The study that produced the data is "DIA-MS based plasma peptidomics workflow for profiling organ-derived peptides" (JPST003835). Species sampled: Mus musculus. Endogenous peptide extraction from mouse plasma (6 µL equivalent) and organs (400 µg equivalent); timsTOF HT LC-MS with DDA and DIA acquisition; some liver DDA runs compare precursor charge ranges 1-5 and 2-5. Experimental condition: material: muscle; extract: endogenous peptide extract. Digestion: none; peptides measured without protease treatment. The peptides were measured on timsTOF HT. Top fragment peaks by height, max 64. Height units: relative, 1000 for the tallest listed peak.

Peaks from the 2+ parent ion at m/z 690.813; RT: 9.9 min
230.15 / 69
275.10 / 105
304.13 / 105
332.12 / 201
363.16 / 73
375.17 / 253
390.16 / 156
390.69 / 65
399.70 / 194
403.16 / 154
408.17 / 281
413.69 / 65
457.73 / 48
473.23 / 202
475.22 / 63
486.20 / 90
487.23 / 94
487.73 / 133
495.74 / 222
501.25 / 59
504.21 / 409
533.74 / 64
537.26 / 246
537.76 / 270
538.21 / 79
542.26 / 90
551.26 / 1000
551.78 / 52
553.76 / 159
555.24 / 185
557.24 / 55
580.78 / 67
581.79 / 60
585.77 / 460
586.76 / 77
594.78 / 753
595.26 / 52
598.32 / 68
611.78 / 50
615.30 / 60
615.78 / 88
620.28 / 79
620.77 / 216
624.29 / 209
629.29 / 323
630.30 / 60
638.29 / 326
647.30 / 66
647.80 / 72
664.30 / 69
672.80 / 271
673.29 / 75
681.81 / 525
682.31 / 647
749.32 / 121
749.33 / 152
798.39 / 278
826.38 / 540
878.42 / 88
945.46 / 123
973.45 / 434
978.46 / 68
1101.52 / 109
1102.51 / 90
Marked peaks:
TK internal 230.15
b2+ 275.10
a3+ 304.13
b3+ 332.12
FQS internal 363.16
y7++ 375.17
y4-H2O+ 390.16
b4+ 403.16
y4+ 408.17
b8++ 413.69
b5-H2O+ 486.20
b9++ 487.23
b5+ 504.21
y5-NH3+ 538.21
b10-H2O++ 542.26
b10++ 551.26
y11++ 553.76
y5+ 555.24
b11-H2O++ 585.77
b11++ 594.78
b12-H2O++ 629.29
b12++ 638.29
parent-H2O++ 681.81
parent-NH3++ 682.31
y7+ 749.32
a8+ 798.39
b8+ 826.38
a9+ 945.46
b9+ 973.45
y9+ 978.46
b10+ 1101.52
Best candidate: (pyro)-QYGATKGHFQSSS
Certainty: 99%
Modified residues: cyclisation to pyroglutamate on the N-terminus
Backbone bonds with an ion: 10 of 12
Order not fixed by the main ion series: Q1-Y2, G7-H8